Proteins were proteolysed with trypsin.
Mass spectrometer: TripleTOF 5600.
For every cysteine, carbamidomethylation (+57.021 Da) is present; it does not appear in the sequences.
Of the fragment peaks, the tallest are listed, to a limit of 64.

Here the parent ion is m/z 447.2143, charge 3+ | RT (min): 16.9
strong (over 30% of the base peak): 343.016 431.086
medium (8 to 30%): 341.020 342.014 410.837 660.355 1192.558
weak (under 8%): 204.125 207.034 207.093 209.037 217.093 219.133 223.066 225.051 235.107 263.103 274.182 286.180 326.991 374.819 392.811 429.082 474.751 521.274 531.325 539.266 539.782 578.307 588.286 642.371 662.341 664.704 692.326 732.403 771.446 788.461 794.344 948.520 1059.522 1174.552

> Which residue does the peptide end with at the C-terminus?
Lysine (K)

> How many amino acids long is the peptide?
Residues: 10.

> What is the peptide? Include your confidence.
FDECKEEVRK
Confidence in the match: firm

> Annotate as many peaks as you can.
y4 at 531.325, y5 at 660.355, y6 at 788.461, y7^2 at 474.751, y8^2 at 539.266, y9 at 1192.558, b2 at 263.103, y6-NH3 at 771.446, y8-H2O at 1059.522, y9-H2O at 1174.552, a2 at 235.107

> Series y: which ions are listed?
y4, y5, y6, y7, y8 and y9.

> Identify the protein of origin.
Ran-specific GTPase-activating protein (GSONMT00017903001, A0A060WYX9), residues 155 to 164; number of other genes with the same peptide: 4.

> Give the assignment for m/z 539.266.
m/z 539.266 is identified as y8^2, representing the last 8 residues (ECKEEVRK), charge 2+.